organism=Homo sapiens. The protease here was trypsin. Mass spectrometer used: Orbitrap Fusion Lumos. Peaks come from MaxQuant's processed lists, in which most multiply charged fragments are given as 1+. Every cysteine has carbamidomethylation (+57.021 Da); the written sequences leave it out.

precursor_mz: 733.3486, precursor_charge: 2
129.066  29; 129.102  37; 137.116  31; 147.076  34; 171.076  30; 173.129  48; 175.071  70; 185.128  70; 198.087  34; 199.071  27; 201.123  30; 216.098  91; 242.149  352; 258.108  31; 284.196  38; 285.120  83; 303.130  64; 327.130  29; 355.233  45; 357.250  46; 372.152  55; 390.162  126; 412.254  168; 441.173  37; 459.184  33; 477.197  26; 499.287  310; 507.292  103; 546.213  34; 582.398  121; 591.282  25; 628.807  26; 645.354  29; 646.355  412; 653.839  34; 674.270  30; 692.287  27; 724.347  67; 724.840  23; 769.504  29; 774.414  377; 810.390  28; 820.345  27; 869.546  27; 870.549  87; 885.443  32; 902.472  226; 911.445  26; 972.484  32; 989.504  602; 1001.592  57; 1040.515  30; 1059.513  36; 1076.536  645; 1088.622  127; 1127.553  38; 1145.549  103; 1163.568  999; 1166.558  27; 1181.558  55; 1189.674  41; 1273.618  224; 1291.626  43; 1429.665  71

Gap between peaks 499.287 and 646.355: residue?
Delta = 147.068; match: phenylalanine (F) (residue mass 147.068).

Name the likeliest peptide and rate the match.
SSQSSSQQFSGIGR(+10.01)
Probability: 0.99

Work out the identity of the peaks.
ion	m/z
a2	147.076
b2	175.071
y1	185.128
int SQ-H2O	198.087
int SQ	216.098
y2	242.149
b3-H2O	285.120
b3	303.130
y3	355.233
b4-H2O	372.152
b4	390.162
y4	412.254
b5-H2O	459.184
b5	477.197
y5	499.287
b6-H2O	546.213
y6	646.355
b7-H2O	674.270
b7	692.287
parent-H2O++	724.347
parent-NH3++	724.840
y7	774.414
b8	820.345
y8-NH3	885.443
y8	902.472
y9-NH3	972.484
y9	989.504
y10-NH3	1059.513
y10	1076.536
y11-H2O	1145.549
y11	1163.568
y12-H2O	1273.618
y12	1291.626

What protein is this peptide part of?
Probable ATP-dependent RNA helicase DDX17 (DDX17, Q92841), residues 671 to 684.

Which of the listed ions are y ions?
y1, y2, y3, y4, y5, y6, y7, y8, y9, y10, y11 and y12.

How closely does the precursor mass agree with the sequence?
The error is -0.4 ppm relative to the theoretical m/z of 733.3489.

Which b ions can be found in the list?
b2, b3, b4, b5, b7 and b8.